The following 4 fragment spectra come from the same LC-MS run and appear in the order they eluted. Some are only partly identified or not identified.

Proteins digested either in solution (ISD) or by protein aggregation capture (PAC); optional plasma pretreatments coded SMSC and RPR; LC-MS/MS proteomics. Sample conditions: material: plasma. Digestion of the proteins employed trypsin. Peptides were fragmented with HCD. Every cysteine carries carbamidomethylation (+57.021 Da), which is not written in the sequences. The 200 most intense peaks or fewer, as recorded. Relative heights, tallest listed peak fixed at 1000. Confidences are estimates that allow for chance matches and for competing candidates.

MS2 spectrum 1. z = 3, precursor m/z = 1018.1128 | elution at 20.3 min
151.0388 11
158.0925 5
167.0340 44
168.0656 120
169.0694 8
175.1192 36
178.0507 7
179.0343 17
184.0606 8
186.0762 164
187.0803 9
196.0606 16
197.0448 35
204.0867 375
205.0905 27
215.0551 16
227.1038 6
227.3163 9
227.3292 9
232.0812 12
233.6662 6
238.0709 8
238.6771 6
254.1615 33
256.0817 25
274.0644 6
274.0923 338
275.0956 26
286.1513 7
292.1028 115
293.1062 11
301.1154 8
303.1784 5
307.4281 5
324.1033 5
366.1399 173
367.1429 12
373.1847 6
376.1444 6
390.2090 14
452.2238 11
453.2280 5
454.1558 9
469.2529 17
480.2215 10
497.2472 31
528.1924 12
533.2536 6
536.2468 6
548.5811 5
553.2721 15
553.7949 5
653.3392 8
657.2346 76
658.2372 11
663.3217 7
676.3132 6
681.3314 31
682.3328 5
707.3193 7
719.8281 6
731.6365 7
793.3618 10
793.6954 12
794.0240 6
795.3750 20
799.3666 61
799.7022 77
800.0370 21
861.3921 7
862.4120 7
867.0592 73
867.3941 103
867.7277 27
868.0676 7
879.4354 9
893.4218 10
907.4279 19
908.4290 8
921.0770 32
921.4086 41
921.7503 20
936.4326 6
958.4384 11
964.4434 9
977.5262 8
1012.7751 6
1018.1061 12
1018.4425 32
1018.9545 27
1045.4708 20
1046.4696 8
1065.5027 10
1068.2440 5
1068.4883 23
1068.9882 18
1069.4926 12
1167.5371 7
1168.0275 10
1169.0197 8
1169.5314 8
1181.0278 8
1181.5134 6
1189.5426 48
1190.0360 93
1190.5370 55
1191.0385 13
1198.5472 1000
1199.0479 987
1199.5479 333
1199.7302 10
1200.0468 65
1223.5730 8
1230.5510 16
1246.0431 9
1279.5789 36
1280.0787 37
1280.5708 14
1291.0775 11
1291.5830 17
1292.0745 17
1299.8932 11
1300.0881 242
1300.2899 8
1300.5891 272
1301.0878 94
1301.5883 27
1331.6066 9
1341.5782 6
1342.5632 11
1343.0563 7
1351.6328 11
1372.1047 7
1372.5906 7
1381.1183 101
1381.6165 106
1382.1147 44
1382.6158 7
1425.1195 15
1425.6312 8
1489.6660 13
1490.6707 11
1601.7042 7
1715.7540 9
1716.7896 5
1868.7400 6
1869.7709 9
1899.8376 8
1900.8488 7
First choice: RPGGEPSPEGTTGQSYNQYSQR, carrying O-linked sugar of composition HexNAc1Hex1NeuAc1 (+656.228 Da) at an undetermined site
ID confidence: 0.90
Other candidates: -
Fragment matches:
* 1198.55 = Y0^2
* 1199.05 = Y0^2+i
* 204.09 = ox HexNAc
* 274.09 = ox NeuAc-H2O
* 1199.55 = Y0^2+2i
* 1300.59 = Y1^2+i
* 1300.09 = Y1^2
* 366.14 = ox HexHexNAc
* 186.08 = ox HexNAc-H2O
* 168.07 = ox HexNAc-2H2O
* 292.10 = ox NeuAc
* 867.39 = Y1^3+i
* 1301.09 = Y1^2+2i
* 799.70 = Y0^3+i
* 657.23 = ox HexHexNAcNeuAc
* 867.06 = Y1^3
* 1200.05 = Y0^2+3i
* 799.37 = Y0^3
* 175.12 = y1
* 254.16 = b2
* 1018.44 = parent^3+i
* 497.25 = b5
* 681.33 = b7
* 867.73 = Y1^3+2i
* 205.09 = ox HexNAc+i
* 1301.59 = Y1^2+3i
* 275.10 = ox NeuAc-H2O+i
* 800.04 = Y0^3+2i
* 1045.47 = y8
* 795.38 = y6
* 907.43 = b9
* 469.25 = a5
* 1230.55 = y10
* 553.27 = y4
* 390.21 = y3
* 1489.67 = y13
* 1018.11 = parent^3
* 367.14 = ox HexHexNAc+i
* 958.44 = y7
* 658.24 = ox HexHexNAcNeuAc+i
* 1351.63 = b14
* 293.11 = ox NeuAc+i
* 1490.67 = y13+i
* 879.44 = a9
* 187.08 = ox HexNAc-H2O+i
* 908.43 = b9+i
* 1046.47 = y8+i
* 169.07 = ox HexNAc-2H2O+i
* 653.34 = a7
* 868.07 = Y1^3+3i
* 227.10 = internal-EP
* 682.33 = b7+i

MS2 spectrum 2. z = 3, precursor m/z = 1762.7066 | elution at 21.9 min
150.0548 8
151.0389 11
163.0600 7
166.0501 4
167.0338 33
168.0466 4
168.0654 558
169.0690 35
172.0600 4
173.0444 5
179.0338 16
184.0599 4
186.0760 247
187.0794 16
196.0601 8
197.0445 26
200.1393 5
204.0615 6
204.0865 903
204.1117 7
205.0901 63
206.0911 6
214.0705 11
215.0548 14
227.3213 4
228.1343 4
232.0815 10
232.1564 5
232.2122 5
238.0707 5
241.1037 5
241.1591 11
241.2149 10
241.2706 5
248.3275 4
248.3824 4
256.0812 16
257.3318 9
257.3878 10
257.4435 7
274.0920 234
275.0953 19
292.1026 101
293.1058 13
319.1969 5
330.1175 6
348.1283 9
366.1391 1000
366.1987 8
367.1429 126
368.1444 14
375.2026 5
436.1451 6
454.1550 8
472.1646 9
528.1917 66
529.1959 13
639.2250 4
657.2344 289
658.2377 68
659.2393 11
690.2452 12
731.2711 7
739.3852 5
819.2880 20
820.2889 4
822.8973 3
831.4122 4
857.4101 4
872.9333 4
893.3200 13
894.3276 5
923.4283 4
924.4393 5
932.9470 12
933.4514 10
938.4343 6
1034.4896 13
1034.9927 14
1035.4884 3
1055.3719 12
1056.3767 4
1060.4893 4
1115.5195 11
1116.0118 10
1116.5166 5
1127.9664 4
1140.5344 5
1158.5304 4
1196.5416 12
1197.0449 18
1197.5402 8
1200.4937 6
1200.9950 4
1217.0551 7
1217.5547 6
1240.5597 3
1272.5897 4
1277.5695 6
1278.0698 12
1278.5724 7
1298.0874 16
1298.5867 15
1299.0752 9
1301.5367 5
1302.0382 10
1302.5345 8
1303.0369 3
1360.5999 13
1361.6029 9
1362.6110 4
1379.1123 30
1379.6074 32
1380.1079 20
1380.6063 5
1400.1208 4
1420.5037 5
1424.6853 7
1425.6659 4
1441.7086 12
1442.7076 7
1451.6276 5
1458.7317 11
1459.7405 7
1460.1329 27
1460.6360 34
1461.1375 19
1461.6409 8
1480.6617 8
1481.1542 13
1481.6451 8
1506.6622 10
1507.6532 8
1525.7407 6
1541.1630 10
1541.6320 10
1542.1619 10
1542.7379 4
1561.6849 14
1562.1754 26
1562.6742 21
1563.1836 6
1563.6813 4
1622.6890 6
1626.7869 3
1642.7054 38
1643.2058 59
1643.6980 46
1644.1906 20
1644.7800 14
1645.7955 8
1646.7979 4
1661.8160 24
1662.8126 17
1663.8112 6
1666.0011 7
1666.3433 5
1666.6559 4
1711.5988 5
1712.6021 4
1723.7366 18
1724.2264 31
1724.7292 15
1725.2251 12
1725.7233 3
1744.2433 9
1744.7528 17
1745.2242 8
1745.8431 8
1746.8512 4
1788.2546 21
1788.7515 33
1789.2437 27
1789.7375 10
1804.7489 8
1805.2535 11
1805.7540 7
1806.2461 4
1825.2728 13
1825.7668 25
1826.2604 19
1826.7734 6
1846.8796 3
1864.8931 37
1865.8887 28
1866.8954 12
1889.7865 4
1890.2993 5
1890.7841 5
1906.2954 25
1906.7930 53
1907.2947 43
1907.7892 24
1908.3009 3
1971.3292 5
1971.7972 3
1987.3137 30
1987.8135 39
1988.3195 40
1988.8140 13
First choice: no reliable match

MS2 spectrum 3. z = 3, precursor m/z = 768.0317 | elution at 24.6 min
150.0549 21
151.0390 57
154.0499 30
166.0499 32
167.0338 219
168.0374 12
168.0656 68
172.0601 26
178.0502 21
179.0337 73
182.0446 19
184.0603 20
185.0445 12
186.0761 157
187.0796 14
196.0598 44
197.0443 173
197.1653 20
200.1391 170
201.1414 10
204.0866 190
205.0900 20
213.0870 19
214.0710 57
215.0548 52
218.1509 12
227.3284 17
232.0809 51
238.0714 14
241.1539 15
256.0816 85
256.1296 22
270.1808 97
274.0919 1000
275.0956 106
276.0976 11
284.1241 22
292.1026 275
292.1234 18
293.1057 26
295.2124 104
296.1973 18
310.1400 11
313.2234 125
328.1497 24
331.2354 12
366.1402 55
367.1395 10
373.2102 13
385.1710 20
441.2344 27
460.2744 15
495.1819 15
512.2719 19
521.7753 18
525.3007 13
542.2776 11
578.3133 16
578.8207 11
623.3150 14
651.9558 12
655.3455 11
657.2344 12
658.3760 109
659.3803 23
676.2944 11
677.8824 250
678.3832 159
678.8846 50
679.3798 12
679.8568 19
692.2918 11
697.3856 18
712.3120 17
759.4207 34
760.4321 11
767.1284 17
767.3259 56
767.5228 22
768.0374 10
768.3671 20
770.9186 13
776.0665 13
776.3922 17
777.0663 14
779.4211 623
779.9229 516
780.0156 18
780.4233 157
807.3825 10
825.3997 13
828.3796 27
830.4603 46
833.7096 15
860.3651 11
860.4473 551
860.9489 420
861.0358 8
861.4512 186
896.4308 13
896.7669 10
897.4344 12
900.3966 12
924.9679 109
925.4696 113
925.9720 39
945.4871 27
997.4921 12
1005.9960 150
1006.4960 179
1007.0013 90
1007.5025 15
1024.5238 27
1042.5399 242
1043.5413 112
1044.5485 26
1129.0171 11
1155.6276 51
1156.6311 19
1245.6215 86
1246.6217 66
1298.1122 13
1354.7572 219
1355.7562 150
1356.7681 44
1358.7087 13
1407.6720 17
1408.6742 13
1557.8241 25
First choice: AKLPDATPTELAK with O-linked sugar of composition HexNAc1Hex1NeuAc2 (+947.323 Da); the site is not settled
ID confidence: 0.90
Other candidates: -
Fragment matches:
* 274.09 = ox NeuAc-H2O
* 779.42 = Y1^2
* 779.92 = Y1^2+i
* 292.10 = ox NeuAc
* 677.88 = Y0^2
* 1042.54 = y10
* 1354.76 = Y0
* 204.09 = ox HexNAc
* 200.14 = b2
* 678.38 = Y0^2+i
* 186.08 = ox HexNAc-H2O
* 780.42 = Y1^2+2i
* 1355.76 = Y0+i
* 313.22 = b3
* 1043.54 = y10+i
* 658.38 = y6
* 275.10 = ox NeuAc-H2O+i
* 295.21 = b3-H2O
* 168.07 = ox HexNAc-2H2O
* 366.14 = ox HexHexNAc
* 1155.63 = y11
* 678.88 = Y0^2+2i
* 830.46 = y8
* 1356.77 = Y0+2i
* 759.42 = y7
* 441.23 = internal-PTEL
* 1024.52 = b10
* 945.49 = y9
* 1044.55 = y10+2i
* 293.11 = ox NeuAc+i
* 1557.82 = Y1
* 328.15 = internal-PTE
* 659.38 = y6+i
* 284.12 = internal-PDA
* 205.09 = ox HexNAc+i
* 385.17 = internal-PDAT
* 512.27 = internal-PTELA
* 1156.63 = y11+i
* 213.09 = internal-PD
* 296.20 = b3-NH3
* 697.39 = b7
* 521.78 = y10^2
* 578.31 = y11^2
* 460.27 = y4
* 187.08 = ox HexNAc-H2O+i
* 525.30 = b5
* 218.15 = y2
* 331.24 = y3
* 657.23 = ox HexHexNAcNeuAc
* 310.14 = internal-PTE-H2O
* 276.10 = ox NeuAc-H2O+2i
* 201.14 = b2+i

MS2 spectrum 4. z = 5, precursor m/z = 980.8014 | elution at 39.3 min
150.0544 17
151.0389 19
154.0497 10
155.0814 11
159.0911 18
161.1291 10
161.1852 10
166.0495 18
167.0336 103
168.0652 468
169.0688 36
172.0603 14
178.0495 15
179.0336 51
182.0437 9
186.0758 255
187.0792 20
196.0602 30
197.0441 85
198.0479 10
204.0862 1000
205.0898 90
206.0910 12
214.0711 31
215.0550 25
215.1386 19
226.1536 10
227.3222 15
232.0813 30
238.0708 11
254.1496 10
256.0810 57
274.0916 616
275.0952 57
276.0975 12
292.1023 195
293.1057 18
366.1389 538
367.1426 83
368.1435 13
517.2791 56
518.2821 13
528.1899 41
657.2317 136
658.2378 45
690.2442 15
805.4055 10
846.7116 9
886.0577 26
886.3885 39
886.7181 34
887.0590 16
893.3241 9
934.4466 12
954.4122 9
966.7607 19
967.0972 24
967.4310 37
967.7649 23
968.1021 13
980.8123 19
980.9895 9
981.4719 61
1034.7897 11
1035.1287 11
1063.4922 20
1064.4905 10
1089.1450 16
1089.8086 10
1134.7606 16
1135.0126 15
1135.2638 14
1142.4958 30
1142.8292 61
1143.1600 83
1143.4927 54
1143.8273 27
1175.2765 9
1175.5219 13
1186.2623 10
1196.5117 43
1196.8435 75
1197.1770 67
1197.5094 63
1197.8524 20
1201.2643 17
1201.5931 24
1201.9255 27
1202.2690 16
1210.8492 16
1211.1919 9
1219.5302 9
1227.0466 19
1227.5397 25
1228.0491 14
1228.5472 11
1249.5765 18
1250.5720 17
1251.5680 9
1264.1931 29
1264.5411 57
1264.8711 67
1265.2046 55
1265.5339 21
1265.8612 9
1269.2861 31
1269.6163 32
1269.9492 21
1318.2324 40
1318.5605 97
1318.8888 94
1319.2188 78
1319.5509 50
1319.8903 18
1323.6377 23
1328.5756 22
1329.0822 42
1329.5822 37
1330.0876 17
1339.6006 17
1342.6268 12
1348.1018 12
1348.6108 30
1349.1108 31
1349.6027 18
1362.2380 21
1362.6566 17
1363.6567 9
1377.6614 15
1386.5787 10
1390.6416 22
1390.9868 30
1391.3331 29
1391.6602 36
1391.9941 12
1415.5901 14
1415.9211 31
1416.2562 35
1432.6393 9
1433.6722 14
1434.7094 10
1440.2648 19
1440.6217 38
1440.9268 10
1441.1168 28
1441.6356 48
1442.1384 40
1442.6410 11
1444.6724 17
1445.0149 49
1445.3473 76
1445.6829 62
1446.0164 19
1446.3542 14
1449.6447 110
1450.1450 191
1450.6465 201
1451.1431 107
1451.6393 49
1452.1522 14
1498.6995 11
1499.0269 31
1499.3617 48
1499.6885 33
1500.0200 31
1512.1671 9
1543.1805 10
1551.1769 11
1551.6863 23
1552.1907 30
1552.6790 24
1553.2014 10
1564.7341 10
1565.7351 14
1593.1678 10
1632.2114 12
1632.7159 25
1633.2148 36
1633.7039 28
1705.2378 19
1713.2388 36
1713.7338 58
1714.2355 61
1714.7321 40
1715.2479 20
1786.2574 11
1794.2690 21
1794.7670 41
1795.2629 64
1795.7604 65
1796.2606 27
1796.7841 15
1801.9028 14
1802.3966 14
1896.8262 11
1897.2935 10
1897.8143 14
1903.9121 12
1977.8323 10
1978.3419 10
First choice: ELPGVCN[+2204.7724]ETMMALWEECKPCLK
ID confidence: 0.90
Other candidates: -
Fragment matches:
* 204.09 = ox HexNAc
* 274.09 = ox NeuAc-H2O
* 366.14 = ox HexHexNAc
* 168.07 = ox HexNAc-2H2O
* 186.08 = ox HexNAc-H2O
* 1450.65 = Y1^2+2i
* 292.10 = ox NeuAc
* 1450.15 = Y1^2+i
* 657.23 = ox HexHexNAcNeuAc
* 1449.64 = Y1^2
* 1451.14 = Y1^2+3i
* 205.09 = ox HexNAc+i
* 1143.16 = Y4^3+2i
* 367.14 = ox HexHexNAc+i
* 1196.84 = Y5^3+i
* 1197.18 = Y5^3+2i
* 1795.76 = Y5^2+3i
* 1795.26 = Y5^2+2i
* 1197.51 = Y5^3+3i
* 1714.24 = Y4^2+2i
* 1142.83 = Y4^3+i
* 1713.73 = Y4^2+i
* 275.10 = ox NeuAc-H2O+i
* 517.28 = y4
* 1143.49 = Y4^3+3i
* 658.24 = ox HexHexNAcNeuAc+i
* 1196.51 = Y5^3
* 528.19 = ox Hex2HexNAc
* 1794.77 = Y5^2+i
* 1714.73 = Y4^2+3i
* 967.43 = Y1^3+2i
* 169.07 = ox HexNAc-2H2O+i
* 1633.21 = Y3^2+2i
* 1713.24 = Y4^2
* 1349.11 = Y0^2+2i
* 1552.19 = Y2^2+2i
* 1142.50 = Y4^3
* 1348.61 = Y0^2+i
* 1633.70 = Y3^2+3i
* 1632.72 = Y3^2+i
* 1227.54 = y20^2+i
* 1552.68 = Y2^2+3i
* 967.10 = Y1^3+i
* 1551.69 = Y2^2+i
* 967.76 = Y1^3+3i
* 1794.27 = Y5^2
* 187.08 = ox HexNAc-H2O+i
* 1063.49 = y8
* 966.76 = Y1^3
* 1227.05 = y20^2
* 215.14 = a2
* 293.11 = ox NeuAc+i
* 1249.58 = y9
* 1349.60 = Y0^2+3i
* 159.09 = immonium W
* 1362.66 = y10
* 1250.57 = y9+i
* 1433.67 = y11
* 1228.05 = y20^2+2i
* 1565.74 = y12+i
* 368.14 = ox HexHexNAc+2i
* 518.28 = y4+i
* 206.09 = ox HexNAc+2i
* 1632.21 = Y3^2
* 1348.10 = Y0^2
* 276.10 = ox NeuAc-H2O+2i
* 934.45 = y7
* 1228.55 = y20^2+3i
* 155.08 = internal-PG
* 1551.18 = Y2^2
* 254.15 = internal-PGV
* 1564.73 = y12
* 226.15 = internal-KP
* 1064.49 = y8+i
* 1363.66 = y10+i
* 1251.57 = y9+2i